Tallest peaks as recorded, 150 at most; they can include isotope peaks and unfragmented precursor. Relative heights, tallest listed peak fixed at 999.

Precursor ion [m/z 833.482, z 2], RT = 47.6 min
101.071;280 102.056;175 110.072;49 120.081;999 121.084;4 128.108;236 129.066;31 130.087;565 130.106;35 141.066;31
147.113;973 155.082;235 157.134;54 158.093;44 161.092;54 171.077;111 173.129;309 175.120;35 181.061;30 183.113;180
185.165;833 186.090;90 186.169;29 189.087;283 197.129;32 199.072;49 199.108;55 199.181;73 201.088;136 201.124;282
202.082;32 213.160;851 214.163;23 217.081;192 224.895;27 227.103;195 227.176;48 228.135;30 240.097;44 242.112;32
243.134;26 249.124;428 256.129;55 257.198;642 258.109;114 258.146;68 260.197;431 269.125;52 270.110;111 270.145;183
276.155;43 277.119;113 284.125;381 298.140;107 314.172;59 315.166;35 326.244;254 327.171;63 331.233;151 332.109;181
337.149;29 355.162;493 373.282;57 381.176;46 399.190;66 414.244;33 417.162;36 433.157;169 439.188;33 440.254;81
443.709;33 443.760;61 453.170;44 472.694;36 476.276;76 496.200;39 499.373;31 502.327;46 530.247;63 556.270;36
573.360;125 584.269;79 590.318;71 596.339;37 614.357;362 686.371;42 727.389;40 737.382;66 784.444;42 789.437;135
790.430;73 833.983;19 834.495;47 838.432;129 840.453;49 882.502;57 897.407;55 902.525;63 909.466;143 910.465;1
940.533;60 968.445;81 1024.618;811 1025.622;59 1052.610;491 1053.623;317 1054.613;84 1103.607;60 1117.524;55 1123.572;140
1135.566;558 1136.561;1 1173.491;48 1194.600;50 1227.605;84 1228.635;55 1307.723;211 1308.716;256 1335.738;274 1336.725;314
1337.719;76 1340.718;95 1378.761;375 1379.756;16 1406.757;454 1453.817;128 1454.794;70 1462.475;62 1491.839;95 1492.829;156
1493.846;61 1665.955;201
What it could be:
1. VIIIGDRDGIPGEAIK, 90%
Modifications: none; Chemical formula: C74H128N20O23; Monoisotopic mass: 1664.9461 Da; Explained intensity: 42%; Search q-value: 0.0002; Source protein: Glycine/sarcosine/betaine reductase complex component A (HMPREF9195_02119, A0AA87TE92); Location: 8-23; Observed mass: 1664.949 Da; Order not shown by the fragments: V1-I2, I4-D8, G9-I10, P11-E13
Peak labels: imm E (102.056), y1-NH3 (130.087), y1 (147.113), a2 (185.165), a2 isotope (186.169), b2 (213.160), b2 isotope (214.163), GEA-H2O internal (240.097), GEA internal (258.109), y2 (260.197), PGE internal (284.125), EAI internal (314.172), b3 (326.244), y3 (331.233), PGEA internal (355.162), y6-H2O (596.339), y6 (614.357), y8 (784.444), b8 (882.502), a10 (1024.618), a10 isotope (1025.622), b10 (1052.610), b13 (1335.738), y13 (1340.718), b14 (1406.757), y14 (1453.817), p (1665.955)
Likely interfering peptide: VTSEDPEATFNSLEK (2+), giving b2 (201.124), y2 (276.155), y4 (476.276), y5 (590.318), y6 (737.382), y7 (838.432), y8 (909.466), y10 (1135.566)

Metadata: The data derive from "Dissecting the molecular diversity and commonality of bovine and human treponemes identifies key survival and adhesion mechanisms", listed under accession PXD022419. Peptides were produced with trypsin as the protease. Instrument used: Q Exactive.